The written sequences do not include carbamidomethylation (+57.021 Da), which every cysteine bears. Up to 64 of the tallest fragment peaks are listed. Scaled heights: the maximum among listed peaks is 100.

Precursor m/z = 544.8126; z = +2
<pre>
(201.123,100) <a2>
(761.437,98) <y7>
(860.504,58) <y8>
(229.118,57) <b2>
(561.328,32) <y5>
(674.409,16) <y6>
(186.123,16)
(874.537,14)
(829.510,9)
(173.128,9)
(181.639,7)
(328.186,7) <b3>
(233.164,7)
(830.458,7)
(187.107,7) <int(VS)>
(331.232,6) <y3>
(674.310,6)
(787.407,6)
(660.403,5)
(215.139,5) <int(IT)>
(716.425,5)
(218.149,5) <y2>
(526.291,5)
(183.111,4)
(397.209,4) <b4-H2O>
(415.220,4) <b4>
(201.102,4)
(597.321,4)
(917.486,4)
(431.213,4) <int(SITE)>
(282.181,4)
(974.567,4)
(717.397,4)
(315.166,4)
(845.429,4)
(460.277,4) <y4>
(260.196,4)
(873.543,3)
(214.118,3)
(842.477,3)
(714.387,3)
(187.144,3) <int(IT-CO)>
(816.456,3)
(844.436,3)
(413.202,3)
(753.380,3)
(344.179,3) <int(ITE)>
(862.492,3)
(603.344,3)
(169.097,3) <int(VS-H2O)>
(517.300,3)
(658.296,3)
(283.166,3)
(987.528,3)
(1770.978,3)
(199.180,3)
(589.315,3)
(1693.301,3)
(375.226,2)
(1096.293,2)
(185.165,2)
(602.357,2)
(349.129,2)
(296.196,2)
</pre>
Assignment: DLVSITELAK (0.99)
PTMs: none
Molecular formula: C48H85N11O17
Mass error: -1.7 ppm
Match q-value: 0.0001
Measured neutral mass: 1087.611 Da

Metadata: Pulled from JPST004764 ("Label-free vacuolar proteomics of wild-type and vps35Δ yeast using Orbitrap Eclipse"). Source species: Saccharomyces cerevisiae. Recorded for this sample: strain: BY4741; material: isolated vacuoles; genotype: vps35 deletion; time: stationary phase. Digestion enzyme: trypsin. Mass spectrometer: Orbitrap Eclipse. Fragmentation method: HCD.